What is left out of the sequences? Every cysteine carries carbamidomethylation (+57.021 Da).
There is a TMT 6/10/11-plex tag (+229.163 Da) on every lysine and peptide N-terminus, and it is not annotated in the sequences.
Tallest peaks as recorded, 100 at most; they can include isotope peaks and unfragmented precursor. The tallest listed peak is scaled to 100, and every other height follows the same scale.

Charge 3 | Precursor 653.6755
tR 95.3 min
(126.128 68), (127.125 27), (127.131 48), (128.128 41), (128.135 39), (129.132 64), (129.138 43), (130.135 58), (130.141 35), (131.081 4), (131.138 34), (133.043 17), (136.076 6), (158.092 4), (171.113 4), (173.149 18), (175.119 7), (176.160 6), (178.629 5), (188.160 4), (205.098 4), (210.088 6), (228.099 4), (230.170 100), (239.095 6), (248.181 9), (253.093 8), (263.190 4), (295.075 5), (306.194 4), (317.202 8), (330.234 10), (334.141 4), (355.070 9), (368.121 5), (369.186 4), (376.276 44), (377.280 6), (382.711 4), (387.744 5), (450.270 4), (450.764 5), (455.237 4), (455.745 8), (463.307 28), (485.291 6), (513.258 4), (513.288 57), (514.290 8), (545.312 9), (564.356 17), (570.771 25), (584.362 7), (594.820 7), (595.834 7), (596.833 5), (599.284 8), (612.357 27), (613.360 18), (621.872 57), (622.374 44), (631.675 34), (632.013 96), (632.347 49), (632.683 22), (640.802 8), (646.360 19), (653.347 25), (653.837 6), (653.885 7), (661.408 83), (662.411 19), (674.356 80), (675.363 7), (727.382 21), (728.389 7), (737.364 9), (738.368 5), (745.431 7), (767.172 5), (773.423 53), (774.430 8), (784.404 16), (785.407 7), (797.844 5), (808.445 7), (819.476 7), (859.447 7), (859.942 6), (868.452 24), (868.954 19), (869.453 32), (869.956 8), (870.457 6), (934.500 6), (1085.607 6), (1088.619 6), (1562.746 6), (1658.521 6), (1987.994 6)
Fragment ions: 376.276 is y1+ +K | 463.307 is y2+ +S | 564.356 is y3+ +T | 661.408 is y4+ +P | 819.476 is y6+ +GT | 934.500 is y7+ +D | 317.202 is b1+ +S | 545.312 is b3+ +VE | 674.356 is b4+ +E | 773.423 is b5+ +V | 455.745 is b6++ +H | 513.258 is b7++ +D | 570.771 is b8++ +D | 599.284 is b9++ +G | 745.431 is y5-NH3+ | 640.802 is b10-H2O++ | 646.360 is a4+ | 368.121 is internal HDD | 230.170 is tag ion | 126.128 is reporter ion | 127.125 is reporter ion | 127.131 is reporter ion | 128.128 is reporter ion | 128.135 is reporter ion | 129.132 is reporter ion | 129.138 is reporter ion | 130.135 is reporter ion | 130.141 is reporter ion | 131.138 is reporter ion | 377.280 is y1+ M+1 | 662.411 is y4+ M+1 | 675.363 is b4+ M+1 | 774.430 is b5+ M+1
Match: SVEEVHDDGTPTSK
Match confidence: near certain, 99%
PTMs: only the fixed ones
Chemical formula: C77[13C]8H137N19[15N]2O31
Precursor mass error: +2.5 ppm
Matched intensity: 54%
Backbone bonds with an ion: 12 of 13
From protein: 26S proteasome non-ATPase regulatory subunit 7 (PSMD7, P51665)
Residues: 140-153
Organism: Homo sapiens
Cleavage: one end was not made by the enzyme
Residues whose order the peaks leave open: V2-E3

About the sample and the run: Organism: Homo sapiens. Protein digestion was performed with trypsin. Mass spectrometer: Q Exactive. Fragmentation method: HCD.